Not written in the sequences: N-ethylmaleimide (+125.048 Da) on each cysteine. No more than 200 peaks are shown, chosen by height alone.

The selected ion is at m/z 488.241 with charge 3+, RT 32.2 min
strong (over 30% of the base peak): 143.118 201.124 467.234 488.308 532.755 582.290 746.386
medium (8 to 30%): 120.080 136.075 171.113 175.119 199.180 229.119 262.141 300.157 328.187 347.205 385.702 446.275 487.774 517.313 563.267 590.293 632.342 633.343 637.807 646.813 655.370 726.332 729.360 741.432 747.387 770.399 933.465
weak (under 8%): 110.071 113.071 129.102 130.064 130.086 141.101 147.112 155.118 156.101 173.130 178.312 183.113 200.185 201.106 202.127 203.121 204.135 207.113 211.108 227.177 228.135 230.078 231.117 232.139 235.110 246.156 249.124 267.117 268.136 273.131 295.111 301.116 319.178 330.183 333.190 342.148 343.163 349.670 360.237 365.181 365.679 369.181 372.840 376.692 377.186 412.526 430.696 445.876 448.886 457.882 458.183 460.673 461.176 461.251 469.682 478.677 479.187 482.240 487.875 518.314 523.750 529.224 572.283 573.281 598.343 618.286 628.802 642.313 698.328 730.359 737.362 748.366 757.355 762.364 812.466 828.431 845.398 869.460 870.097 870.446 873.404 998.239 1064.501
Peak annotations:
m/z 110.071: Imm-H
m/z 129.102: y1-H2O
m/z 130.086: y1-NH3
m/z 136.075: Imm-Y
m/z 143.118: a2
m/z 147.112: y1
m/z 171.113: b2
m/z 300.157: b3
m/z 319.178: y6-H2O 2+
m/z 328.187: y6 2+
m/z 360.237: y3
m/z 376.692: y7-H2O 2+
m/z 377.186: y7-NH3 2+
m/z 385.702: y7 2+
m/z 467.234: y8 2+
m/z 482.240: precursor-H2O 3+
m/z 523.750: y9-H2O 2+
m/z 532.755: y9 2+
m/z 582.290: y10 2+
m/z 598.343: y5
m/z 637.807: y11-H2O 2+
m/z 646.813: y11 2+
m/z 655.370: y6
m/z 770.399: y7
m/z 933.465: y8
m/z 1064.501: y9
Leading candidate: GLEVMYN[+0.9840]GHTGRK (99%)
Mods: deamidation on N7 | Formula: C62H99N19O20S | Monoisotopic mass: 1461.7034 Da | Matched intensity: 32% | Bond coverage: 9 of 12 | Order taken from the database: G1-L2, H9-T10, G11-R12

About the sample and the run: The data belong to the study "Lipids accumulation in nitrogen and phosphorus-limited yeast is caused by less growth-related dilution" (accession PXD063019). Species in the dataset: Yarrowia lipolytica and Rhodotorula toruloides. Digestion: trypsin. Fragmented by HCD.